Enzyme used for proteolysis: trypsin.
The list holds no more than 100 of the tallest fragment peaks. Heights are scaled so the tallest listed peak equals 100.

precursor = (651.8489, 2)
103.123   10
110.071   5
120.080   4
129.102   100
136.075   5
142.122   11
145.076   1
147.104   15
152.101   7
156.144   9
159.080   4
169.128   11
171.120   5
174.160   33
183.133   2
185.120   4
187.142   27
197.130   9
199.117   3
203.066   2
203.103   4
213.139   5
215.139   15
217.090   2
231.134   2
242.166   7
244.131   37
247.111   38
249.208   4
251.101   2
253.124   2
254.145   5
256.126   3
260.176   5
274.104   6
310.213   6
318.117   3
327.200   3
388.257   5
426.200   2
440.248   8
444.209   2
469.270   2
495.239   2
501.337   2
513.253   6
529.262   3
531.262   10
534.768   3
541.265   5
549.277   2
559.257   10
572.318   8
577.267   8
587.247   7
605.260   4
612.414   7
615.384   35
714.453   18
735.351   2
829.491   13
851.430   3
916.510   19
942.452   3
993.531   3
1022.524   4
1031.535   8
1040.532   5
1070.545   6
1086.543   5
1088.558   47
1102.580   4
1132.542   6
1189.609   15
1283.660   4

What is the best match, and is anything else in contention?
LTGN[Deamidated]SDVGGLQIK (prob. 0.99)

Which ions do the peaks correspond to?
129.102 (y1-18), 187.142 (a2), 197.130 (b2-18), 215.139 (b2), 274.104 (int TGN[Deamidated]), 388.257 (y3), 501.337 (y4), 615.384 (y6), 714.453 (y7), 916.510 (y9), 1031.535 (y10), 1070.545 (y11-18), 1088.558 (y11), 1189.609 (y12)

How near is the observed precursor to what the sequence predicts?
The error is +0.4 ppm, given a calculated m/z of 651.8486.

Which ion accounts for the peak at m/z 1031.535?
m/z 1031.535 is due to y10, that is, the last 10 residues (NSDVGGLQIK), charge 1+.

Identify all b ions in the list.
b2.

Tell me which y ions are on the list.
y3, y4, y6, y7, y9, y10, y11 and y12.